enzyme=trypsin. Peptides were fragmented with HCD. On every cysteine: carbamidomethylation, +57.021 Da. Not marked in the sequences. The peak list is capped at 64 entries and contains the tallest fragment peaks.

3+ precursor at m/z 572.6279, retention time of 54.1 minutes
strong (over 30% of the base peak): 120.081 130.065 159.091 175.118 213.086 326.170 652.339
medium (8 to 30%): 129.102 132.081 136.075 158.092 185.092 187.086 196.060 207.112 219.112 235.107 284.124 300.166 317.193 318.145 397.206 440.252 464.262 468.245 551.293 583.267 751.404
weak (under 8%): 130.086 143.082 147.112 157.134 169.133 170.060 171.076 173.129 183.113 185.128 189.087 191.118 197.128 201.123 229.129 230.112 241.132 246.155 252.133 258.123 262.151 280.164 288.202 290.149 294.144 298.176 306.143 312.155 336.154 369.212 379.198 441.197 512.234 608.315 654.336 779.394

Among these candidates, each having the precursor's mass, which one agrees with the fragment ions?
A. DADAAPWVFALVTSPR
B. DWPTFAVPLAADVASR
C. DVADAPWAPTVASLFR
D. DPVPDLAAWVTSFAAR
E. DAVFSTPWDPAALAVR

It is D, DPVPDLAAWVTSFAAR. Matched b and y fragment ions: 2 for A, 2 for B, 2 for C, 11 for D and 1 for E.

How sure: 0.99
Annotation:
m/z 120.08: imm. F
m/z 143.08: int(AA)
m/z 157.13: int(LA-CO)
m/z 158.09: y1-NH3
m/z 159.09: imm. W
m/z 169.13: int(PV-CO)
m/z 171.08: int(TS-H2O)
m/z 173.13: int(VT-CO)
m/z 175.12: y1
m/z 183.11: int(VT-H2O)
m/z 185.09: a2
m/z 185.13: int(LA)
m/z 189.09: int(TS)
m/z 191.12: int(FA-CO)
m/z 197.13: int(PV)
m/z 201.12: int(VT)
m/z 207.11: int(SF-CO)
m/z 213.09: b2
m/z 219.11: int(FA)
m/z 229.13: y2-NH3
m/z 235.11: int(SF)
m/z 246.16: y2
m/z 258.12: int(AW)
m/z 290.15: int(FAA)
m/z 294.14: b3-H2O
m/z 300.17: y3-NH3
m/z 306.14: int(SFA)
m/z 312.16: b3
m/z 317.19: y3
m/z 318.15: int(TSF-H2O)
m/z 326.17: int(PDL)
m/z 336.15: int(TSF)
m/z 397.21: int(PDLA)
m/z 464.26: y4
m/z 468.25: int(PDLAA)
m/z 551.29: y5
m/z 652.34: y6
m/z 654.34: y12++
m/z 751.40: y7
m/z 779.39: b8